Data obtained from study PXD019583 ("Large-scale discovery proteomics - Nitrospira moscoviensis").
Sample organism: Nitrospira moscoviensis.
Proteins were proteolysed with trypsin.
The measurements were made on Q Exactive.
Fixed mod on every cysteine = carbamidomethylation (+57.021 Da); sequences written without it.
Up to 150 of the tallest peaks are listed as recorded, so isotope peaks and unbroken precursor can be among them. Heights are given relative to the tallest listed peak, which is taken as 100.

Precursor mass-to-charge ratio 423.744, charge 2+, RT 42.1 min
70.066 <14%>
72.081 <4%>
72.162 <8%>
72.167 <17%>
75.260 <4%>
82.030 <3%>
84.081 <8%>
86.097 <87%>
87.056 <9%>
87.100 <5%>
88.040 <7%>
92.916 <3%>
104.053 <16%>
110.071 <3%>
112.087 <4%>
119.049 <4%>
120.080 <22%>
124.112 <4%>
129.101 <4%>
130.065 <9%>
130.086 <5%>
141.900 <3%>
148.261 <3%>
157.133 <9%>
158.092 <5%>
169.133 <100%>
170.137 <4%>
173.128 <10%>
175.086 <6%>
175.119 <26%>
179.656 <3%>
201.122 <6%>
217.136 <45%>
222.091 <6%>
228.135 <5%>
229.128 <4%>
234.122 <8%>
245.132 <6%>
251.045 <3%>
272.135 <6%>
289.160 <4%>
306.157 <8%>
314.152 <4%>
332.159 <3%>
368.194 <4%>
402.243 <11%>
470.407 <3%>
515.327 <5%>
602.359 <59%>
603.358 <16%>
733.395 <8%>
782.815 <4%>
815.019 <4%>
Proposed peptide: LMSILNR
Match confidence: 99%
Molecular formula: C36H67N11O10S | Matched intensity: 54% | Cleavages seen: 6 of 6 | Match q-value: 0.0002 | Protein match: HigA2-like helix-turn-helix domain-containing protein (NITMOv2_1662, A0A0K2GB38) | Protein positions: 78-84 | Measured neutral mass: 845.473 Da | Order taken from the database: none
Peak labels:
175.119,y1
289.160,y2
402.243,y3
515.327,y4
602.359,y5
733.395,y6
245.132,b2
332.159,b3
158.092,y1-17
272.135,y2-17
314.152,b3-18
217.136,a2
173.128,internal-SI-28
201.122,internal-SI
228.135,internal-LN
86.097,immonium L/I
87.056,immonium N
104.053,immonium M
112.087,immonium R-17
87.100,immonium L/I isotope
603.358,y5 isotope